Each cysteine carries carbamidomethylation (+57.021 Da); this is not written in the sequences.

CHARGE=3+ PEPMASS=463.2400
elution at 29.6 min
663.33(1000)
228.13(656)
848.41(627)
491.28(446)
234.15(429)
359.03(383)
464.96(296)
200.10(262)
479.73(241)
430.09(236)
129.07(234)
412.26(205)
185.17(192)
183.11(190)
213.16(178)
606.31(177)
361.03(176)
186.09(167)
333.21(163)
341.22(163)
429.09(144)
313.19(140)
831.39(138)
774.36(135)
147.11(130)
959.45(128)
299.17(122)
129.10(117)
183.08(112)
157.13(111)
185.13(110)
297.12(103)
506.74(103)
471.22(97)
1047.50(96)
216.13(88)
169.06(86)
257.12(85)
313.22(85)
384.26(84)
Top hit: GAVLAQGQGDGTVSK 0.90
Modifications: none
Elemental formula: C57H98N18O22
Calculated monoisotopic mass: 1386.7103 Da
Mass error: -8.7 ppm
Bonds covered: 11 of 14
Protein's organism: Homo sapiens
Measured neutral mass: 1386.698 Da
Order taken from the database: G1-A2, G7-Q8, G11-T12
Identified fragments: 129.07 is b2 | 129.10 is y1-18 | 147.11 is y1 | 157.13 is internal LA-28 | 185.13 is internal LA | 185.17 is internal VL-28 | 186.09 is internal QG | 200.10 is internal AQ | 213.16 is internal VL | 216.13 is y2-18 | 228.13 is b3 | 234.15 is y2 | 257.12 is internal AQG | 313.19 is internal LAQ | 313.22 is a4 | 333.21 is y3 | 341.22 is b4 | 384.26 is a5 | 412.26 is b5 | 479.73 is y10-18(2+) | 491.28 is y5 | 606.31 is y6 | 663.33 is y7 | 774.36 is y8-17 | 831.39 is y9-17 | 848.41 is y9 | 959.45 is y10-17 | 1047.50 is y11

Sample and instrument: The sample was taken from Homo sapiens. The peptides result from digestion with trypsin. Fragmentation used: HCD.